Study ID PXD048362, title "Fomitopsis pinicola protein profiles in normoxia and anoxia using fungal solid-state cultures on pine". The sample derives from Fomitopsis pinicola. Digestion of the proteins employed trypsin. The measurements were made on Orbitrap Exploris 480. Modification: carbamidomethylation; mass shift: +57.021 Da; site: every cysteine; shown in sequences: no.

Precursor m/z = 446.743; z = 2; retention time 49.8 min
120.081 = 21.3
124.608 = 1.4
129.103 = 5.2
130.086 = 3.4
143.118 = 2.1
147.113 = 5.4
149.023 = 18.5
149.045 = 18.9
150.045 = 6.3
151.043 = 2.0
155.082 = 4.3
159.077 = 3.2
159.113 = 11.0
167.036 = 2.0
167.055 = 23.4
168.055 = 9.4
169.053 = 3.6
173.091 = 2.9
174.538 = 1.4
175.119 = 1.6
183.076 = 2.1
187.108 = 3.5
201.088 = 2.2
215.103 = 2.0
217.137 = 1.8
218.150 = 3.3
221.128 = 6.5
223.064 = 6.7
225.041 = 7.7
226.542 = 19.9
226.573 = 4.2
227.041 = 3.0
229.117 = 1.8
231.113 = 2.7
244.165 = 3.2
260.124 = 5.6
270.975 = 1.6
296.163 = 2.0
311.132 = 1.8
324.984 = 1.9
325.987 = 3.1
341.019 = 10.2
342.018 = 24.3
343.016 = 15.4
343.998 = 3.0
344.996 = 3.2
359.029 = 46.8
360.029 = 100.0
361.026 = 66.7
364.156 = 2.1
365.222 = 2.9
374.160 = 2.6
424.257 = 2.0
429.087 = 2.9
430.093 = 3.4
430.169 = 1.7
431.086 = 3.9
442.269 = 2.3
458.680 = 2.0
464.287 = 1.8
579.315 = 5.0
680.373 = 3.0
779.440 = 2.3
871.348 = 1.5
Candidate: EALDVFAK
Match confidence: probable, 90%
Mods: none
Molecular formula: C41H65N9O13
Monoisotopic mass: 891.4702 Da
Explained intensity: 11%
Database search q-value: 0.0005
Precursor neutral mass: 891.471 Da
Identified fragments:
  147.113 y1
  218.150 y2
  365.222 y3
  464.287 y4
  579.315 y5
  201.088 b2
  129.103 y1-H2O
  130.086 y1-NH3
  183.076 b2-H2O
  296.163 b3-H2O
  173.091 a2
  120.081 immonium F